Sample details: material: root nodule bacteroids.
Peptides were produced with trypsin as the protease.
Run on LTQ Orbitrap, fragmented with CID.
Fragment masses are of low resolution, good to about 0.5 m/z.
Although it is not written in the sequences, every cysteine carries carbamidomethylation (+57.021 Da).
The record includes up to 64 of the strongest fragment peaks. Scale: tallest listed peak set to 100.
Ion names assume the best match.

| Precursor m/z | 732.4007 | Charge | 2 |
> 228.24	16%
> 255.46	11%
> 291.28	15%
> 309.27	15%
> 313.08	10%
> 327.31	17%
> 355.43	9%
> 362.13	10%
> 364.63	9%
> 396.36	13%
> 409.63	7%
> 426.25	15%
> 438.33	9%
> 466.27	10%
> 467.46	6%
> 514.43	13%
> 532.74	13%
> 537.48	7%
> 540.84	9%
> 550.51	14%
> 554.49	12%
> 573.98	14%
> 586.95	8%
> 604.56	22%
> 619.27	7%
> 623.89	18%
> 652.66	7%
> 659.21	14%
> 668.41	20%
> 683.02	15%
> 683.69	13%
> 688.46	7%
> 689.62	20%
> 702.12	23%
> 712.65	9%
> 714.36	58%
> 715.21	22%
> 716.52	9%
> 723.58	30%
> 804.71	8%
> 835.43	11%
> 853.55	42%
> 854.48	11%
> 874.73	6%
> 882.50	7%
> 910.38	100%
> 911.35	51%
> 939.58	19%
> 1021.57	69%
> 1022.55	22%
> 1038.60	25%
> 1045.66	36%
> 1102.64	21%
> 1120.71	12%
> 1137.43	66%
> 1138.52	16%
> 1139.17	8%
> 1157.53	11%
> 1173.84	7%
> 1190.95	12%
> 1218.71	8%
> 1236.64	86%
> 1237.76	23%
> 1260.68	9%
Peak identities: 228.24 = b2, 291.28 = y3, 309.27 = b3-H2O, 327.31 = b3, 426.25 = b4, 537.48 = b5-NH3, 554.49 = b5, 683.02 = y13++, 723.58 = precursor-H2O++, 835.43 = y8-H2O, 853.55 = y8, 854.48 = y8 isotope, 910.38 = y9, 911.35 = y9 isotope, 1021.57 = y10-NH3, 1022.55 = y10-NH3 isotope, 1038.60 = y10, 1045.66 = b10, 1137.43 = y11, 1138.52 = y11 isotope, 1173.84 = b11, 1218.71 = y12-H2O, 1236.64 = y12, 1237.76 = y12 isotope, 1260.68 = b12
Top candidate: VKVVQGTTTMQSGK (99%)
Mods: none
Chemical formula: C61H110N18O21S
Calculated mass: 1462.7814 Da
Share of listed intensity explained: 58%
Backbone bonds with an ion: 9 of 13
Neutral mass: 1462.787 Da
Stretches of unproven order: T7-M10, G13-K14